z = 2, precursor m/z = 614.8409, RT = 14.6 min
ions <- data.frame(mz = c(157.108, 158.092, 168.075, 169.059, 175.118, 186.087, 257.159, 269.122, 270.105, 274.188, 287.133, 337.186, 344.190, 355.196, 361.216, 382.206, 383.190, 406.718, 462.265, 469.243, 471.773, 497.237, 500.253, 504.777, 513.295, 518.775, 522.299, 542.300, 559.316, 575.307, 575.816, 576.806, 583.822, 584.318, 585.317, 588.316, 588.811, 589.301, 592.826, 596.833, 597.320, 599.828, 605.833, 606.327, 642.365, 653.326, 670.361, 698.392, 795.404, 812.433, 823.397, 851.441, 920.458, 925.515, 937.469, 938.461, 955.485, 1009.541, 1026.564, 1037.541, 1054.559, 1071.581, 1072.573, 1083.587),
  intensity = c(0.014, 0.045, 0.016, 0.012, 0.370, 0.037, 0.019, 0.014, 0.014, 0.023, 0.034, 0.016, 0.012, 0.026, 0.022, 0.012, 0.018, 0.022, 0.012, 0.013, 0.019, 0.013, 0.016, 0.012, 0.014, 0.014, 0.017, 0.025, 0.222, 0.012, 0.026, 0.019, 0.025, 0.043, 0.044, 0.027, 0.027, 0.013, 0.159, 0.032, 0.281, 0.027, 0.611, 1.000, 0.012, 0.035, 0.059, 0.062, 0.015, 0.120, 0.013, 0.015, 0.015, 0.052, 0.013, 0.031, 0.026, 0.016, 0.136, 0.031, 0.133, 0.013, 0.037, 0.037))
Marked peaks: 175.118: y1 +R, 274.188: y2 +V, 361.216: y3 +S, 462.265: y4 +T, 559.316: y5 +P, 471.773: y8^2 +LNR, 522.299: y9^2 +T, 186.087: b2 +QG, 287.133: b3 +T, 670.361: b6 +LNR, 955.485: b9 +PTS, 1054.559: b10 +V, 157.108: y1-18, 257.159: y2-17, 344.190: y3-17, 698.392: y6-17, 812.433: y7-17, 406.718: y7-17^2, 925.515: y8-17, 1026.564: y9-17, 513.295: y9-18^2, 1083.587: y10-17, 168.075: b2-18, 169.059: b2-17, 269.122: b3-18, 270.105: b3-17, 382.206: b4-18, 383.190: b4-17, 497.237: b5-17, 653.326: b6-17, 851.441: b8-17, 938.461: b9-17, 469.243: b9-18^2, 1037.541: b10-17, 518.775: b10-18^2, 158.092: a2, 642.365: a6, 605.833: prec-18^2, 606.327: prec-17^2
Likeliest peptide: QGTLNRPTSVR
How sure: 99%
Mods: none
Elemental formula: C50H89N19O17
Monoisotopic mass: 1227.6684 Da
Precursor error: -0.9 ppm
Intensity explained: 78%
Bonds covered: 7 of 10
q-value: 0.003
Source protein: Vitellogenin-6 (vit-6, P18948)
Protein's organism: Caenorhabditis elegans
Measured neutral mass: 1227.667 Da

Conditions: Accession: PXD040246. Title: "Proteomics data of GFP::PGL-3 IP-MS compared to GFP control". Derived from Caenorhabditis elegans. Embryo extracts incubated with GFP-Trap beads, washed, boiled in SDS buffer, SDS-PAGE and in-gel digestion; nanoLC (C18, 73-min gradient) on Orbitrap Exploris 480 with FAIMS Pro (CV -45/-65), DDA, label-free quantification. Recorded for this sample: material: embryos; treatment: heat stress (26 °C); extract: GFP-Trap immunoprecipitation. enzyme=trypsin. Measured on Orbitrap Exploris 480 (HCD).